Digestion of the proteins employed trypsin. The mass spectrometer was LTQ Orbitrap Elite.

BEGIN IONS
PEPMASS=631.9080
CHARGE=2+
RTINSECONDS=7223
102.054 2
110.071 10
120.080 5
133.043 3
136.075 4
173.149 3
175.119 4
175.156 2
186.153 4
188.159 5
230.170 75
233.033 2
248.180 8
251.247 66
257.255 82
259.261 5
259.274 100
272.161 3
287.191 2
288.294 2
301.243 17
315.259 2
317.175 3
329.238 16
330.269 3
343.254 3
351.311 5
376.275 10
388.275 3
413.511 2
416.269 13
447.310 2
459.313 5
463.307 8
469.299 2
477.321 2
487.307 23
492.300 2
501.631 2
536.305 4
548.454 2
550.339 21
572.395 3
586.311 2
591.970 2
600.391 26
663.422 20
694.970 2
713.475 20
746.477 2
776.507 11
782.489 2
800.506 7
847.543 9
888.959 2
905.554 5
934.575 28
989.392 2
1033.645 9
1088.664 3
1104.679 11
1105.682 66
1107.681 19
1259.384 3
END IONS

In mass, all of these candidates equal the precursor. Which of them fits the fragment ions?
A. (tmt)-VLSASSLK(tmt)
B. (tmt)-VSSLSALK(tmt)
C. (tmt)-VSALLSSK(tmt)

Best fit: C
The number of matched b and y ions is 5 for A, 5 for B and 13 for C.

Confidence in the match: confident
Interpreted peaks:
intact tag 230.170
y7 934.575
b4 600.391
b3 487.307
y3 550.339
b5 713.475
y4 663.422
a1 301.243
b1 329.238
b2 416.269
y5 776.507
y1 376.275
y6 847.543
y2 463.307
b6 800.506
a3 459.313
a4 572.395
a2 388.275
int SAL 272.161
b6-H2O 782.489
b3-H2O 469.299